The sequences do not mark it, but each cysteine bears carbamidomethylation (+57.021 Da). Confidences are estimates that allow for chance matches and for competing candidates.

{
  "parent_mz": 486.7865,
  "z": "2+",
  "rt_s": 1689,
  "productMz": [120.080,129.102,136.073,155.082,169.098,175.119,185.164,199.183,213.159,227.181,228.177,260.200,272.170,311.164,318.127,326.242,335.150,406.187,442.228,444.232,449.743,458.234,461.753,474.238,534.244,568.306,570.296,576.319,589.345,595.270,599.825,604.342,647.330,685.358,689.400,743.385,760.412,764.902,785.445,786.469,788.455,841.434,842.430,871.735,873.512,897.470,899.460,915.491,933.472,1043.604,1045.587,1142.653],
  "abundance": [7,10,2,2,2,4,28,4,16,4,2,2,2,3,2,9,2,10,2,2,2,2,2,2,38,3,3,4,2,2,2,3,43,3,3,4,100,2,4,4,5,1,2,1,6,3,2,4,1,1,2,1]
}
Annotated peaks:
mz,ion
175.119,y_1
335.150,y_2
406.187,y_3
534.244,y_4
647.330,y_5
760.412,y_6
213.159,b_2
326.242,b_3
318.127,y_2-NH3
743.385,y_6-NH3
185.164,a_2
Best hit: VILIQACR - very high, 99%
Mods: only the fixed ones
Molecular formula: C42H77N13O11S
Calculated mass: 971.5586 Da
Bonds covered: 6 of 7
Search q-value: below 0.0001
Precursor neutral mass: 971.558 Da
Stretches of unproven order: V1-I2

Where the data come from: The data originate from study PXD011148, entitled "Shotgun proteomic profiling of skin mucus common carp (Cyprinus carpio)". Sample: Cyprinus carpio. Conditions of this sample: material: skin mucus; treatment: Ichthyophthirius multifiliis exposure by cohabitation; time: 1 day post-exposure; group: exposed 1 day. Protease used: trypsin. MS/MS acquired on TripleTOF 5600.